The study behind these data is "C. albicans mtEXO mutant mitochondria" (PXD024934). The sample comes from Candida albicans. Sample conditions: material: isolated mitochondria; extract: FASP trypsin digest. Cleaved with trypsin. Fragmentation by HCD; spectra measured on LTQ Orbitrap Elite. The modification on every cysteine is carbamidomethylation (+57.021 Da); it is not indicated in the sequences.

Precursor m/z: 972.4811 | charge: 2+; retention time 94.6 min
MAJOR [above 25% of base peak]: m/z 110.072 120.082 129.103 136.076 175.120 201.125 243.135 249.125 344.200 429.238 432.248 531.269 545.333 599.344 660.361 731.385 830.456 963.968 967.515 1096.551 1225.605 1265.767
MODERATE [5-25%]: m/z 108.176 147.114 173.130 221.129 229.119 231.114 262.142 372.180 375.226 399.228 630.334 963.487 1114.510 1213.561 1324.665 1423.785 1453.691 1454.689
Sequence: FTLEEVEEHVTVNQNR (confidence 0.99)
Elemental formula: C83H130N24O30
Mass error: +4.7 ppm
Bond coverage: 11 of 15
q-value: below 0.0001
Source protein: Glutathione synthetase (GSH2, Q5A359)
Identified fragments: 731.385 y6, 120.082 imm. F, 967.515 y8, 201.125 internal VT, 1225.605 y10, 830.456 y7, 1096.551 y9, 175.120 y1, 531.269 y4, 110.072 imm. H, 249.125 b2, 963.968 parent-17(2+), 243.135 internal LE, 344.200 b3-18, 1324.665 y11, 231.114 b2-18, 229.119 internal EV, 221.129 a2, 963.487 parent-18(2+), 173.130 internal VT-28, 1114.510 b9, 1454.689 y12 isotope, 1213.561 b10, 630.334 y5, 1453.691 y12, 372.180 internal LEE